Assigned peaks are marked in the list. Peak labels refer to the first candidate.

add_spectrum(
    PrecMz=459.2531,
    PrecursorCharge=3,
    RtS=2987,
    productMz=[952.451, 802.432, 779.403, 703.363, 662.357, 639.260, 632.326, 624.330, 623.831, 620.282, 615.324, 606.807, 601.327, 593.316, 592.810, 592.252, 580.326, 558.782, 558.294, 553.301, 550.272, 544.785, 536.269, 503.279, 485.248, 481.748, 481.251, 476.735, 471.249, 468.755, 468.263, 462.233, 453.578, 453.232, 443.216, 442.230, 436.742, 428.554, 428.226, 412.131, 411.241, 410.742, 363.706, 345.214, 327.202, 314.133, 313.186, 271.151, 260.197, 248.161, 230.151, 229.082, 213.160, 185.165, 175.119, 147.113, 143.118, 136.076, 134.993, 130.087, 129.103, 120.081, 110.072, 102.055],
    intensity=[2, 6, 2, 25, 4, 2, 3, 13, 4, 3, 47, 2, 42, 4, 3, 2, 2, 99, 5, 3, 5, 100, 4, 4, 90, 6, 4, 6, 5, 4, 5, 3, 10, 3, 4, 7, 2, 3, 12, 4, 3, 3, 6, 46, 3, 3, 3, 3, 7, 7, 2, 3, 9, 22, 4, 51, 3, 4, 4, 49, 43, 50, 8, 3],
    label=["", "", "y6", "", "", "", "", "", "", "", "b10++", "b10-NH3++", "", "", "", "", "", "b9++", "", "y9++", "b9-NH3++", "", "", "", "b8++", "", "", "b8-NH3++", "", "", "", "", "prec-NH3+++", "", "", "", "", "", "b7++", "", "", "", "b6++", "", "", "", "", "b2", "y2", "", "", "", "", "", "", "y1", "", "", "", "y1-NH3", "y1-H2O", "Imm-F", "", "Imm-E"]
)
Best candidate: NRARVEENFLK (confidence 99%)
Chemical formula: C59H98N20O18; Monoisotopic mass: 1374.7368 Da; Precursor error: +0.5 ppm; Intensity explained: 55%; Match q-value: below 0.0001; Protein: PAT complex subunit CCDC47 (Ccdc47, Q9D024); Residues: 409-419; Taxon: Mus musculus; Order not fixed by the main ion series: N1-R2, A3-V5

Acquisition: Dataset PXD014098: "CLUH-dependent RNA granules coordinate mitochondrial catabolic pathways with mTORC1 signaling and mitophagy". Taxonomy: Mus musculus. Experimental condition: material: primary hepatocytes; genotype: liver-specific Cluh knockout. The digesting enzyme was trypsin. Spectra from Q Exactive, fragmentation method HCD.